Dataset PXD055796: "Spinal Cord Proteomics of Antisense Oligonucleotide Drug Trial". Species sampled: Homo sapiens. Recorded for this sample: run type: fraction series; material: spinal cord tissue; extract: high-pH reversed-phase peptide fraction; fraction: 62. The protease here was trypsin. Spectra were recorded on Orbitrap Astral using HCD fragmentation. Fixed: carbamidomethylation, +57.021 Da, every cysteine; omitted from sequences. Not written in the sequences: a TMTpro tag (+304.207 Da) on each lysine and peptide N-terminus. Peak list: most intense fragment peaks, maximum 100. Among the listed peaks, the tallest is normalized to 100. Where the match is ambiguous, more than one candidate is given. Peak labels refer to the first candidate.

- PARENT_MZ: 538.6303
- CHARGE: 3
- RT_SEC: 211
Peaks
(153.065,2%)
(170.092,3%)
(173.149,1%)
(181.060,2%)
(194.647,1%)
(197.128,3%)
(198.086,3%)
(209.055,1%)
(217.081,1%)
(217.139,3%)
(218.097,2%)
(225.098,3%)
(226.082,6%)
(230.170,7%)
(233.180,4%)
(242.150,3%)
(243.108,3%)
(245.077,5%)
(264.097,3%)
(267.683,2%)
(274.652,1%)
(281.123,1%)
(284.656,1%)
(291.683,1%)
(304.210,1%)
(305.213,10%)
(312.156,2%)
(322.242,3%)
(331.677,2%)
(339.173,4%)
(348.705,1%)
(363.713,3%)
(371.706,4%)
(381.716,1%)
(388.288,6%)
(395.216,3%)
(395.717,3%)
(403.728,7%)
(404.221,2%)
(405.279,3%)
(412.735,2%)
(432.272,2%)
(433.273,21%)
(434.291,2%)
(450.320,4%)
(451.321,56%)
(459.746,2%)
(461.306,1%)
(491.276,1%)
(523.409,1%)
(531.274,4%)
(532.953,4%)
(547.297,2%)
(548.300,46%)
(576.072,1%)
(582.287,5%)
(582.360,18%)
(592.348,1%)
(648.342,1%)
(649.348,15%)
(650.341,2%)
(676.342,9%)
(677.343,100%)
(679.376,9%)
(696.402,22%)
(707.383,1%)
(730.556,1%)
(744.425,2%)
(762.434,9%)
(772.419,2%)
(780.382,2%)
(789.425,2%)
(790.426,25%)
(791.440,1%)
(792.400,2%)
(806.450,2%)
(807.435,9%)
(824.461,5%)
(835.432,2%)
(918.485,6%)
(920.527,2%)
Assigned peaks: 217.081 internal DE-CO | 242.150 internal IQ | 243.108 internal QN | 245.077 internal DE | 291.683 y2++ | 305.213 cleaved tag | 348.705 y3++ | 404.221 y4-NH3++ | 405.279 a1 | 412.735 y4++ | 433.273 b1 | 434.291 y1-NH3 | 451.321 y1 | 531.274 b2-NH3 | 532.953 p-NH3+++ | 548.300 b2 | 582.360 y2 | 649.348 a3 | 677.343 b3 | 679.376 y3-NH3 | 696.402 y3 | 762.434 a4 | 772.419 b4-H2O | 790.426 b4 | 806.450 y4-H2O | 807.435 y4-NH3 | 824.461 y4 | 918.485 b5 | 920.527 y5-NH3
Peptide call: QDEIQNMK
Certainty: 0.99
Modified residues: only the fixed ones
Molecular formula: C56[13C]14H118N14[15N]4O22S
Precursor mass error: -3.0 ppm
Bond coverage: 7 of 7
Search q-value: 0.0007
Protein match: Vimentin (VIM, P08670)
Specificity: one end was not made by the enzyme
Residues whose order the peaks leave open: none